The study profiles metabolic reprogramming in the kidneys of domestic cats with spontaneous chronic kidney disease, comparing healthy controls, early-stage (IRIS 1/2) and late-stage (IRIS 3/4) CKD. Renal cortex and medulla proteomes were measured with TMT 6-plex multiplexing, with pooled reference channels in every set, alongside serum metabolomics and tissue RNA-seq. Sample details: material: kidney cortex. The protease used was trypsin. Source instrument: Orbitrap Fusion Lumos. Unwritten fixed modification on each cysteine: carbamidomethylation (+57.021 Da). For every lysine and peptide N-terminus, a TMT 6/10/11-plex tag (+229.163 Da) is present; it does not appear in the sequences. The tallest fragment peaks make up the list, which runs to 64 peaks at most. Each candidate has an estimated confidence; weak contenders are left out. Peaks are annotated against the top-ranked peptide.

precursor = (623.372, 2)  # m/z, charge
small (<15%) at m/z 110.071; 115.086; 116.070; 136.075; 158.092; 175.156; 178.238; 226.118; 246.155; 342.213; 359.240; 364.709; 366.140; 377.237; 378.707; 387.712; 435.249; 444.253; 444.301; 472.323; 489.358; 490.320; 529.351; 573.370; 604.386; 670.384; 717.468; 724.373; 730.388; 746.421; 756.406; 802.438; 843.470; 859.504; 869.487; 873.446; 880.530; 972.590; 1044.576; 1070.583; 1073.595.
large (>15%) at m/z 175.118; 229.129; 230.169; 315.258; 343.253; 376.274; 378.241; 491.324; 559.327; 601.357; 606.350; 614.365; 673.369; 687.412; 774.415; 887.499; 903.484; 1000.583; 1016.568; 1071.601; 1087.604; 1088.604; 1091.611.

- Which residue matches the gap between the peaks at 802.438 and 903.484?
  A difference of 101.046 is observed; it matches threonine (T), residue mass 101.048.

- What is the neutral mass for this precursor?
  The value is 1244.729 Da, the product of (m/z − 1.00728) and 2.

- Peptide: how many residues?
  Peptide length = 9 residues.

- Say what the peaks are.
  175.12 [y1], 246.16 [y2], 359.24 [y3], 472.32 [y4], 573.37 [y5], 687.41 [y6], 802.44 [y7], 903.48 [y8], 343.25 [b1], 444.30 [b2], 559.33 [b3], 673.37 [b4], 774.42 [b5], 887.50 [b6], 1000.58 [b7], 158.09 [y1-NH3], 229.13 [y2-NH3], 342.21 [y3-NH3], 670.38 [y6-NH3], 756.41 [b5-H2O], 869.49 [b6-H2O], 315.26 [a1], 746.42 [a5], 859.50 [a6], 972.59 [a7], 614.37 [prec-H2O²⁺], 230.17 [tag ion]

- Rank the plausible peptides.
  - LTDNTLIAR (confidence 99%)

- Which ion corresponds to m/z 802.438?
  m/z 802.438 is identified as y7, representing the last 7 residues (DNTLIAR), charge 1+.

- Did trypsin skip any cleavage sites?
  No, none.

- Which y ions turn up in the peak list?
  y1, y2, y3, y4, y5, y6, y7 and y8.